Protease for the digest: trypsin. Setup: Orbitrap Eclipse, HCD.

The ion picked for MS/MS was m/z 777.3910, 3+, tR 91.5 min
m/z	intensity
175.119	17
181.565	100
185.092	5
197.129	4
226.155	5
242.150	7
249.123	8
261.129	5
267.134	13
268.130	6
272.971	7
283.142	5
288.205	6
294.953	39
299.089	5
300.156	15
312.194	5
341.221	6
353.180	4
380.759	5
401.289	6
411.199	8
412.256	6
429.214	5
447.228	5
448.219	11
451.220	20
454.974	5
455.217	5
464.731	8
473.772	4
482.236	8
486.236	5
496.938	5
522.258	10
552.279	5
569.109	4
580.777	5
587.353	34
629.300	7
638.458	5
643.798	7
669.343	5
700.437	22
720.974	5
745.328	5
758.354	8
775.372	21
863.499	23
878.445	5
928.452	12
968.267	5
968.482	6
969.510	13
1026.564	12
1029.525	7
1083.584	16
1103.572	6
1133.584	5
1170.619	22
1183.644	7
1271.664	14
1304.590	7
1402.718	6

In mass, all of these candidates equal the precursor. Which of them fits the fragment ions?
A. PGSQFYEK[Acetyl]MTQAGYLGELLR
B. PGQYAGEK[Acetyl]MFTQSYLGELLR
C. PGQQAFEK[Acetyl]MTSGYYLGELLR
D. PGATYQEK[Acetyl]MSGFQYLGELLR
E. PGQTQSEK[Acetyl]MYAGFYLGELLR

C, PGQQAFEK[Acetyl]MTSGYYLGELLR. Series b and y, matched ions: 6 for A, 7 for B, 20 for C, 6 for D and 7 for E.

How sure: 99%
Fragment assignments: 587.35 is y5+ | 863.50 is y7+ | 700.44 is y6+ | 1170.62 is y10+ | 175.12 is y1+ | 1083.58 is y9+ | 300.16 is int. LGE | 1271.66 is y11+ | 1026.56 is y8+ | 928.45 is b8+ | 411.20 is b4+ | 758.35 is b7+ | 464.73 is b8++ | 482.24 is b5+ | 643.80 is b12-H2O++ | 1304.59 is b12+ | 629.30 is b6+ | 1402.72 is y12+ | 401.29 is y3+ | 288.21 is y2+ | 580.78 is b10++ | 283.14 is b3+ | 447.23 is int. FEK[Acetyl] | 429.21 is int. FEK[Acetyl]-H2O